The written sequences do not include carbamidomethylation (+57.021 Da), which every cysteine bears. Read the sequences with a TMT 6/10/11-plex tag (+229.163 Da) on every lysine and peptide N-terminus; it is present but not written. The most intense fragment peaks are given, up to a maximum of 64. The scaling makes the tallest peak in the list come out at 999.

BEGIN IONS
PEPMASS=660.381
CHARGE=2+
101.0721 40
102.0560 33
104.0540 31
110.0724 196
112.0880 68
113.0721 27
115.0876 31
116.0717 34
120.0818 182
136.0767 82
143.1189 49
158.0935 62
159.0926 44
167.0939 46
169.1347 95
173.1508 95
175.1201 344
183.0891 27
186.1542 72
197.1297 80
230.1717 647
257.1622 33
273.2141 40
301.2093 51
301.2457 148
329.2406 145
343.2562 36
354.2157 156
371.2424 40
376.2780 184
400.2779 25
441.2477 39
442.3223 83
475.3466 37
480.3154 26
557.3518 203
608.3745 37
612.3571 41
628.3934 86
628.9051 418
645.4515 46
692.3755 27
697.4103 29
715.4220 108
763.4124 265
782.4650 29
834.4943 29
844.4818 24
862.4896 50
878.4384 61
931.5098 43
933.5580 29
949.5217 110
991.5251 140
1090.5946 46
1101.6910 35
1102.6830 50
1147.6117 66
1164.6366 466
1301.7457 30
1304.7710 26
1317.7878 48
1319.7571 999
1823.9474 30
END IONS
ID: VLDASFSPVR
Chance of being right: 99%
Mods: only the fixed ones; Molecular formula: C57[13C]4H99N14[15N]O17; Intensity explained: 60%; Protein match: DNA-directed RNA polymerase subunit alpha (rpoA, Q0K645); Protein positions: 168-177; Cleavage: one end was not made by the enzyme; Order not fixed by the main ion series: P8-V9
Labelled peaks: 112.0880 immonium R-NH3; 120.0818 immonium F; 158.0935 y(1)-NH3; 175.1201 y(1); 230.1717 cleaved tag; 257.1622 y(2)-NH3; 301.2457 a(1); 329.2406 b(1); 354.2157 y(3)-NH3; 371.2424 y(3); 441.2477 y(4)-NH3; 442.3223 b(2); 557.3518 b(3); 628.3934 b(4); 692.3755 y(6); 697.4103 b(5)-H2O; 715.4220 b(5); 763.4124 y(7); 834.4943 a(6); 844.4818 b(6)-H2O; 862.4896 b(6); 878.4384 y(8); 931.5098 b(7)-H2O; 949.5217 b(7); 991.5251 y(9); 1319.7571 parent

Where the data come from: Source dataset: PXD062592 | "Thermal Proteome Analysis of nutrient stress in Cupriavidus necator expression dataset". The sample analysed here came from Cupriavidus necator H16. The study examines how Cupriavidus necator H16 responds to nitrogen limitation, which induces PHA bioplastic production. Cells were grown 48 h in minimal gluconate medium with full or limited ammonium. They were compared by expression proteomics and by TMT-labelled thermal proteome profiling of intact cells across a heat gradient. Cleaved with trypsin. Instrument for these spectra: Q Exactive. Charge deconvolution was applied to those fragments whose charge was readable.